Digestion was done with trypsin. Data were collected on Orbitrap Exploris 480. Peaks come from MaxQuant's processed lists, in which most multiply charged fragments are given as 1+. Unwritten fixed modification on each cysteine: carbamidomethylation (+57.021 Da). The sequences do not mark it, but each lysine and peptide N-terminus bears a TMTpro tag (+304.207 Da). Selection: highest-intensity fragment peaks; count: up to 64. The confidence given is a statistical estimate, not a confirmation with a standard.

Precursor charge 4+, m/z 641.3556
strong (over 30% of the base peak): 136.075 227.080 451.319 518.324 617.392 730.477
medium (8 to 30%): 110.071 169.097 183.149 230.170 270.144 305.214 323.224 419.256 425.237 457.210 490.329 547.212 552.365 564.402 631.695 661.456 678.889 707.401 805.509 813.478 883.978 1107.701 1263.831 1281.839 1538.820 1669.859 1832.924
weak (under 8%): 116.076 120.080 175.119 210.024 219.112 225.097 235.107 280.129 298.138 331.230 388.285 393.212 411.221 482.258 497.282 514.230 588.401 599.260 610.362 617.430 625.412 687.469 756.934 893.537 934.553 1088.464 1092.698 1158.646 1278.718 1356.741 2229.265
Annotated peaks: imm H = 110.071, imm Y = 136.075, int. HS = 225.097, cleaved tag = 305.214, y3(2+) = 331.230, b2 = 419.256, y1 = 451.319, a3 = 490.329, b3 = 518.324, y2 = 564.402, b4 = 617.392, y3 = 661.456, b5 = 730.477, y5 = 805.509, b6 = 893.537, y6 = 934.553, y8 = 1158.646, y12 = 1538.820, y13 = 1669.859, y14 = 1832.924
Proposed peptides: {"GGVVIYMGSVHSHEGSPLK": 0.99}
Mass error: +0.5 ppm
Share of listed intensity explained: 56%
Bonds covered: 12 of 18
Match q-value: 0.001
Measured neutral mass: 2561.393 Da
Stretches of unproven order: G1-G2, G8-H11, S12-H13, G15-S16